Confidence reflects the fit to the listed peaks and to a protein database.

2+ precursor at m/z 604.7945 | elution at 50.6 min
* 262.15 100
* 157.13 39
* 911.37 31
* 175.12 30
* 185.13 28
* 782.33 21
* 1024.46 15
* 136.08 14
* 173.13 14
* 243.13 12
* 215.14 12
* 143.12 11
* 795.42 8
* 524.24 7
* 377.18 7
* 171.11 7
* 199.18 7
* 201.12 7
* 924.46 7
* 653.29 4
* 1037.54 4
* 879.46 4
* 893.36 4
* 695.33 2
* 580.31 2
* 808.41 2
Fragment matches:
175.12: y1+ +R
262.15: y2+ +S
377.18: y3+ +D
524.24: y4+ +F
653.29: y5+ +E
782.33: y6+ +E
911.37: y7+ +E
1024.46: y8+ +I
185.13: b2+ +AL
893.36: y7-H2O+
157.13: a2+
215.14: IE-CO internal
243.13: IE internal
Proposed peptides:
1. ALIEEEFDSR: 99%
PTMs: none; Calculated mass: 1207.5721 Da; Mass error: +2.0 ppm; Bond coverage: 8 of 9; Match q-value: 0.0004; Observed mass: 1207.574 Da; Order not fixed by the main ion series: A1-L2

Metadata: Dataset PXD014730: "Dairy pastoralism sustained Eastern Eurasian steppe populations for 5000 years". Digestion of the proteins employed trypsin. Spectra were acquired on Q Exactive.